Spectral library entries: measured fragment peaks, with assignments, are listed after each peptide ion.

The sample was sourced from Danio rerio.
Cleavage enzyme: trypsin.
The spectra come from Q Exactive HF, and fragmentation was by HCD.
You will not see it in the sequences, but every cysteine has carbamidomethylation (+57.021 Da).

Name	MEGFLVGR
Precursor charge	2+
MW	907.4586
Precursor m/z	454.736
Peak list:
110.07=230,
120.08=224 Imm-F,
129.10=198,
130.09=108,
136.08=191,
147.11=166,
175.12=429 y(1),
183.11=149,
187.11=280,
187.14=332,
188.07=123,
196.14=485,
197.13=309,
199.18=127,
200.14=528,
201.12=101,
214.16=315,
215.14=95,
224.14=211,
228.13=144,
233.10=218 a(2),
261.09=129 b(2),
288.20=169,
310.18=133,
381.21=91,
444.29=163,
445.27=671,
451.27=205,
452.27=227,
536.31=91,
552.31=388,
553.32=702,
567.31=185,
648.39=624 y(6),
665.40=422,
666.40=1000,
680.40=281,
696.35=199,
772.39=96,
777.43=279 y(7)
Assignment confidence: 98%